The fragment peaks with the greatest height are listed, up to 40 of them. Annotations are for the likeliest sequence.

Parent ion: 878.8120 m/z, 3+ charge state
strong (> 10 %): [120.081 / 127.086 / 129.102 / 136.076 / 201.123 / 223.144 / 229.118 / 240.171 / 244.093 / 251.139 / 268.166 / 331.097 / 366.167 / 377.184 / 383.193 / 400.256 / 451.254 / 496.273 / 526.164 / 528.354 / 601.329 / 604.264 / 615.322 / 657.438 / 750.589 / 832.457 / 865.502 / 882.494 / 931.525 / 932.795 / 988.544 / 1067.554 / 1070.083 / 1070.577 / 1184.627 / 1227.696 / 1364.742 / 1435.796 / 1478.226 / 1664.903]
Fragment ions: 400.256 = y4, 528.354 = y5, 1227.696 = y12, 1364.742 = y13, 1435.796 = y14, 832.457 = y16++, 931.525 = y18++, 988.544 = y19++, 1070.083 = y20++, 268.166 = b2, 383.193 = b3, 496.273 = b4, 1070.577 = b9, 129.102 = y1-H2O, 251.139 = b2-NH3, 366.167 = b3-NH3, 127.086 = a1, 240.171 = a2, 201.123 = LS internal, 229.118 = LD internal, 377.184 = YNV internal, 136.076 = Y immonium
Ranked matches:
- (+26.02)-QLDIYNVVVEAHDAALELSKPGVK (prob. 85%)
Modified residues: an acetaldehyde adduct on the N-terminus | Monoisotopic mass: 2633.4065 Da | Cleavages seen: 12 of 23 | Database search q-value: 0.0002 | Residues whose order the peaks leave open: Q1-L2, D13-S19, P21-K24

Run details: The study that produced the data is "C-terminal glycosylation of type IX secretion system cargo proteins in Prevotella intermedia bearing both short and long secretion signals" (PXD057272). Species of origin: Prevotella intermedia ATCC 25611 = DSM 20706. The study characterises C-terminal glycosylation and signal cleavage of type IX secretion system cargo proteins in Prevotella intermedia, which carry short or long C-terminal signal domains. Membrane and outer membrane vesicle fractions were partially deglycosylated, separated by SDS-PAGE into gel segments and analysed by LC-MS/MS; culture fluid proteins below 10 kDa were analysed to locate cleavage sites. Sample conditions: strain: ATCC 25611; medium: brain-heart infusion and tryptic soy broth with hemin, vitamin K and cysteine; time: 24 h growth. The enzyme used for digestion was trypsin. Note that the instrument was Orbitrap Fusion Lumos.